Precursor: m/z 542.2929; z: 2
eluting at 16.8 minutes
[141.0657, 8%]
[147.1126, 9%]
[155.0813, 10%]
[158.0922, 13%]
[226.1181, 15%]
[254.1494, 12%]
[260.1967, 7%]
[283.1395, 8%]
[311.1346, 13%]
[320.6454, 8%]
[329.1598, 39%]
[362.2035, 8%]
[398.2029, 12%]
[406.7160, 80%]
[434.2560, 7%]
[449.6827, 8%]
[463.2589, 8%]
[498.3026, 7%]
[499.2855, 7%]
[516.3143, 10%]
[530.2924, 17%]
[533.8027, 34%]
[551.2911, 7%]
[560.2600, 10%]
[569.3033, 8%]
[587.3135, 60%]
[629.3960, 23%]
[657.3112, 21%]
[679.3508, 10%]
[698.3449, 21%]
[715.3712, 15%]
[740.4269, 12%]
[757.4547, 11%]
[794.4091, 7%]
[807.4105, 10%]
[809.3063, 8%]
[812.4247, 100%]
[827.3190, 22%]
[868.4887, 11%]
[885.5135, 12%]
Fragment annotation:
- 147.1126: y1
- 362.2035: y4
- 530.2924: y6
- 587.3135: y7
- 715.3712: y8
- 812.4247: y9
- 406.7160: y9++
- 463.2589: y10++
- 569.3033: y7-H2O
- 698.3449: y8-NH3
- 794.4091: y9-H2O
- 398.2029: y9-NH3++
- 141.0657: b2-H2O
- 254.1494: b3-H2O
- 155.0813: int GP
- 226.1181: int PQ
- 283.1395: int PQG
Suggested sequence: GTLPQGPAGTGK [99%]
Elemental formula: C46H78N14O16
Share of listed intensity explained: 56%
Cleavages seen: 7 of 11
Source protein: Dynein heavy chain (SS50377_14661, V6LX80)
Residues: 2131-2142
Species: Spironucleus salmonicida
Measured neutral mass: 1082.571 Da

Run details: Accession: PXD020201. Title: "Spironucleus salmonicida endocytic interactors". Derived from Spironucleus salmonicida. The study looks at the endocytic system of Giardia lamblia and related metamonads, including clathrin heavy chain (CHC) and light chain across lineages. For Spironucleus salmonicida, HA-tagged CHC interactors were identified by native (non-cross-linked) co-immunoprecipitation, with co-IPs from non-transgenic wild-type parasites as controls. The sample: extract: native anti-HA co-immunoprecipitation eluate. Protease used: trypsin. The instrument was Orbitrap Fusion Lumos.